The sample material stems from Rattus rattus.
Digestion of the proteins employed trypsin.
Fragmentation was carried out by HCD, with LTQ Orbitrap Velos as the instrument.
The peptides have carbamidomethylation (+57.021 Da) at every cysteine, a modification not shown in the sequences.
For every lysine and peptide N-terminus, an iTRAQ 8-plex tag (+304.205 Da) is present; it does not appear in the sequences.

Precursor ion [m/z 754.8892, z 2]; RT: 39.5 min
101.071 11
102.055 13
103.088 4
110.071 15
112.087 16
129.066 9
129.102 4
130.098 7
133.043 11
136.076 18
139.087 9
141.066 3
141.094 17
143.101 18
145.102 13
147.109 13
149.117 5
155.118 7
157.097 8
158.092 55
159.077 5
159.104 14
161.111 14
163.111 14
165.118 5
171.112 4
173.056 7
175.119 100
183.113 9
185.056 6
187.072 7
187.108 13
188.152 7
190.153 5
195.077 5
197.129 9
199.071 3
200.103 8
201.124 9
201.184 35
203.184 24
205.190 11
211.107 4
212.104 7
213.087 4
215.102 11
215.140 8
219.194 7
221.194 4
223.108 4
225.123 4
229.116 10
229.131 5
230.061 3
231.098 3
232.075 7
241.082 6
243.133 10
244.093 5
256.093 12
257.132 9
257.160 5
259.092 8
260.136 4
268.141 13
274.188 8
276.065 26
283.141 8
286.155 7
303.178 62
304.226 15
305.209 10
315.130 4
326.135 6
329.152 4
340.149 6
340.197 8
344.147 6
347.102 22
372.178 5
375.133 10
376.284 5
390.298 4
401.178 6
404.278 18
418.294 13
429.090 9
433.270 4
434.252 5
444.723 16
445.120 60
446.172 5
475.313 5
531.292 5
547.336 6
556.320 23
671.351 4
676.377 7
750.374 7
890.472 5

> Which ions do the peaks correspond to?
175.119 [y1 +R], 303.178 [y3 +GA], 531.292 [y5 +ID], 404.278 [b1 +V], 475.313 [b2 +A], 750.374 [b4 +CD], 158.092 [y1-NH3], 229.131 [y2-NH3], 286.155 [y3-NH3], 401.178 [y4-NH3], 376.284 [a1], 244.093 [internal DGA], 326.135 [internal DVE-H2O], 344.147 [internal DVE], 347.102 [internal ACD], 375.133 [internal CDV], 446.172 [internal ACDV], 102.055 [imm(E)], 112.087 [imm(R-NH3)], 133.043 [imm(C(cam))], 305.209 [intact tag]

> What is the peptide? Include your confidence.
VACDVEIDGAR - very strong

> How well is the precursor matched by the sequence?
The theoretical value, m/z 754.8876, yields a relative error of +2.1 ppm.

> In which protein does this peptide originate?
Vacuolar protein sorting 13 homolog B (Vps13b, A0A8I5Y7Q0, Rattus norvegicus), residues 3918 to 3928 (other genes whose proteins hold it: 1).

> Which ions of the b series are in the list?
b1, b2 and b4.

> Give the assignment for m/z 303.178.
The peak at m/z 303.178 is assigned to y3, which represents the last 3 residues (GAR), charge 1+.